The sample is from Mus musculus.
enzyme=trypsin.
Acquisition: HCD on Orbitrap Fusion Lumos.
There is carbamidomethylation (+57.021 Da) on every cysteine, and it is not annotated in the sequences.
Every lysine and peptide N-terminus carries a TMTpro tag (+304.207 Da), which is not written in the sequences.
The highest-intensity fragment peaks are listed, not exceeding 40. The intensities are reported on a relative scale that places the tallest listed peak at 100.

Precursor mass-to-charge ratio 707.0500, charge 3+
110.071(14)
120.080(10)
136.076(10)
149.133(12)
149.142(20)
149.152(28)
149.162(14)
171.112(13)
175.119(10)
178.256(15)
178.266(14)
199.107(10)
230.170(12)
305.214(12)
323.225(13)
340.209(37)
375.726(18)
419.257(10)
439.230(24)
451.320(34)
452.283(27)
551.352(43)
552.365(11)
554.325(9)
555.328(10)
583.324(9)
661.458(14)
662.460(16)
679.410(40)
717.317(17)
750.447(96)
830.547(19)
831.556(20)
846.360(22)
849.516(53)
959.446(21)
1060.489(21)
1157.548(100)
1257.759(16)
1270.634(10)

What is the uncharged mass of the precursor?
Neutral mass = 3 × (m/z − 1.00728) = 2118.128 Da.

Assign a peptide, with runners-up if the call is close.
FVQAVIPTIEYDYTR (high, 99%)

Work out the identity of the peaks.
175.119 y1 | 439.230 y3 | 717.317 y5 | 846.360 y6 | 959.446 y7 | 1060.489 y8 | 1157.548 y9 | 1270.634 y10 | 452.283 b1 | 551.352 b2 | 679.410 b3 | 750.447 b4 | 849.516 b5 | 171.112 internal AV | 199.107 internal PT | 120.080 Imm-F | 136.076 Imm-Y | 305.214 intact tag

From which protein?
Ubiquitin-like-conjugating enzyme ATG3 (Atg3, Q9CPX6), residues 296 to 310.

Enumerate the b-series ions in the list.
b1, b2, b3, b4 and b5.

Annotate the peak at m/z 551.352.
m/z 551.352 corresponds to b2, i.e. the first 2 residues (FV), charge 1+.

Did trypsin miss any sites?
None present.